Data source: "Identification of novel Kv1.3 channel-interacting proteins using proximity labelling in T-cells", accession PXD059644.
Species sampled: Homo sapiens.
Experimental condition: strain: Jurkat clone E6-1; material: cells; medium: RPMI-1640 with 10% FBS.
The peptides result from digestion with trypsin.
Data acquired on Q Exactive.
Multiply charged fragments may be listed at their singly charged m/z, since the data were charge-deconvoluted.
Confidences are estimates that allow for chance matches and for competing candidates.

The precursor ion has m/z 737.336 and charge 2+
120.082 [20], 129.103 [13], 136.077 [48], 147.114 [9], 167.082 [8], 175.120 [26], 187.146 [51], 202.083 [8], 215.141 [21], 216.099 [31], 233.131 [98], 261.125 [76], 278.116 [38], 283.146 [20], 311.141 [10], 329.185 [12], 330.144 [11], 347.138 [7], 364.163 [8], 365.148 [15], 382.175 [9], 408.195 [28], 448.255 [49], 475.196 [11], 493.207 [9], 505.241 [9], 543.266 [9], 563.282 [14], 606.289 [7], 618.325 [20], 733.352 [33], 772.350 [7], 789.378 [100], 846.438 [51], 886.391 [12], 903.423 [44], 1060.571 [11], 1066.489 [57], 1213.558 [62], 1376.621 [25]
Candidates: {"PYFYNPEDSSVR": "very strong"}
Formula: C67H92N16O22
Intensity explained: 67%
Cleavages seen: 8 of 11
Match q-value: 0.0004
Protein: Rho GTPase-activating protein 27 (ARHGAP27, Q6ZUM4)
Protein's organism: Homo sapiens
Measured neutral mass: 1472.657 Da
Fragment annotation: 175.120 y1; 448.255 y4; 563.282 y5; 789.378 y7; 903.423 y8; 1066.489 y9; 1213.558 y10; 1376.621 y11; 261.125 b2; 408.195 b3; 772.350 y7-NH3; 886.391 y8-NH3; 233.131 a2; 278.116 internal-YN; 283.146 internal-YF-CO; 311.141 internal-YF; 120.082 imm. F; 136.077 imm. Y